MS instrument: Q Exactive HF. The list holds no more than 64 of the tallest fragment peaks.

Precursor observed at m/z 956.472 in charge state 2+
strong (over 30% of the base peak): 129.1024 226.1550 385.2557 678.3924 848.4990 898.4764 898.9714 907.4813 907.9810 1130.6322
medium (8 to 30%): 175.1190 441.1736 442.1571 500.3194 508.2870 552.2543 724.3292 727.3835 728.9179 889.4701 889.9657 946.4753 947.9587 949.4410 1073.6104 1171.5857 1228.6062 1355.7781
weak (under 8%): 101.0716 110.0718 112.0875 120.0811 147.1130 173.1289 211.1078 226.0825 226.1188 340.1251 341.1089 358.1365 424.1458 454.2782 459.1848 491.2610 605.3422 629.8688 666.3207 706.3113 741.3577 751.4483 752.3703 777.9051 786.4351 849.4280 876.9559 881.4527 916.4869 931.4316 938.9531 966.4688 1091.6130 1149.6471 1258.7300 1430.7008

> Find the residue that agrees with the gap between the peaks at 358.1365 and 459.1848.
Peak-to-peak difference 101.0483; matches threonine (T), residue mass 101.0477.

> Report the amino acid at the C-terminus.
R (arginine).

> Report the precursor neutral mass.
Taking the proton mass 1.00728 off the m/z and then multiplying by 2 gives 1910.929 Da.

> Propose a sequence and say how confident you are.
QNDTPKGPQPPTVS(ph)PIR, probability 99%

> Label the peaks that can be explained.
a1 at 101.0716; imm(R-17) at 112.0875; y1 at 175.1190; b2-17 at 226.0825; PQ internal at 226.1188; PK internal at 226.1550; b3-18 at 340.1251; b3-17 at 341.1089; b3 at 358.1365; y3 at 385.2557; b4-18 at 441.1736; b4-17 at 442.1571; y4-98 at 454.2782; b4 at 459.1848; PKGPQ internal at 508.2870; y4 at 552.2543; PKGPQP internal at 605.3422; y12-98(2+) at 629.8688; b6-18 at 666.3207; y13-98(2+) at 678.3924; b7-17 at 724.3292; y13(2+) at 727.3835; y14-98(2+) at 728.9179; b7 at 741.3577; y7-98 at 751.4483; y6 at 752.3703; y14(2+) at 777.9051; y15-98(2+) at 786.4351; y8-98 at 848.4990; y7 at 849.4280; precursor-98(2+) at 907.4813; precursor-98(2+) isotope at 907.9810; y8 at 946.4753; precursor-17(2+) at 947.9587; b9-17 at 949.4410; b9 at 966.4688; y10-98 at 1073.6104; y11-98 at 1130.6322; y10 at 1171.5857; y11 at 1228.6062; y12-98 at 1258.7300; y13-98 at 1355.7781

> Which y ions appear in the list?
y1, y3, y4, y6, y7, y8, y10, y11, y13 and y14.

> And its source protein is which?
28S rRNA (cytosine(4447)-C(5))-methyltransferase (NOP2, P46087), residues 773 to 789.